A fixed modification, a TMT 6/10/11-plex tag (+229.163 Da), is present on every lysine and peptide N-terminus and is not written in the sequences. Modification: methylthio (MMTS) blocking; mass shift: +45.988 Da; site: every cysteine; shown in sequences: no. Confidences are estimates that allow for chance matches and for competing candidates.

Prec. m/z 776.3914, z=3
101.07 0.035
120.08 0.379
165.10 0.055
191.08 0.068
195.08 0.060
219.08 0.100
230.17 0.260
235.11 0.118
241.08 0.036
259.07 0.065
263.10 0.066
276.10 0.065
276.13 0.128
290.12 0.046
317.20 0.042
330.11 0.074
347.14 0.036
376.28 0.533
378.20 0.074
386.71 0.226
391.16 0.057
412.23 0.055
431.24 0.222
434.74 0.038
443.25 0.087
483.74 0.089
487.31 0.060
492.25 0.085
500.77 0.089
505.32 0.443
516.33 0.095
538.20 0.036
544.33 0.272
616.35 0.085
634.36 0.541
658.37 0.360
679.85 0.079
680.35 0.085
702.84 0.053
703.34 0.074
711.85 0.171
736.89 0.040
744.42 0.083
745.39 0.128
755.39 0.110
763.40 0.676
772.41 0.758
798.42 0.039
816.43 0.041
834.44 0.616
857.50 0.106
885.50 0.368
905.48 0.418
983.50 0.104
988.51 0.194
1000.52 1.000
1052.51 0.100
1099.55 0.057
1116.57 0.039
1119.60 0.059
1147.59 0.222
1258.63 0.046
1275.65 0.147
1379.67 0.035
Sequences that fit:
1. SNLNNIDFQM(ox)AAEEEK	near certain
PTMs: oxidation on M10
Chemical formula: C93[13C]8H161N23[15N]2O35S
Calculated mass: 2326.1517 Da
Precursor error: +0.3 ppm
From protein: Adenylosuccinate lyase (Adsl, P54822)
Residues: 67-82
Organism: Mus musculus
Observed mass: 2326.152 Da
Order taken from the database: none
Annotated peaks: Q immonium at 101.07, F immonium at 120.08, internal-M(ox)A-CO at 191.08, internal-M(ox)A at 219.08, intact tag at 230.17, internal-DF-CO at 235.11, internal-DF at 263.10, internal-QM(ox) at 276.10, internal-FQ at 276.13, internal-M(ox)AA at 290.12, b_1 at 317.20, internal-QM(ox)A at 347.14, y_1 at 376.28, internal-DFQ at 391.16, b_2 at 431.24, y_2-H2O at 487.31, y_2 at 505.32, a_3 at 516.33, internal-DFQM(ox) at 538.20, b_3 at 544.33, y_3-H2O at 616.35, y_3 at 634.36, b_4 at 658.37, a_5 at 744.42, y_4-H2O at 745.39, b_5-NH3 at 755.39, y_4 at 763.40, b_5 at 772.41, y_5-H2O at 816.43, y_5 at 834.44, a_6 at 857.50, b_6 at 885.50, y_6 at 905.48, b_7-NH3 at 983.50, y_7-CH4SO at 988.51, b_7 at 1000.52, y_7 at 1052.51, y_8-CH4SO at 1116.57, a_8 at 1119.60, b_8 at 1147.59, b_9-NH3 at 1258.63, b_9 at 1275.65

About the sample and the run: The sample originates from Mus musculus. Sample conditions: strain: C57BL/6J; material: quadriceps muscle; extract: TiO2 phosphopeptide enrichment (acetyl-lysine flow-through); sex: female; mixed groups: young, aged, aged + Corylin, pooled reference. Enzymatic digestion was performed using trypsin. Instrument | Orbitrap Fusion Lumos.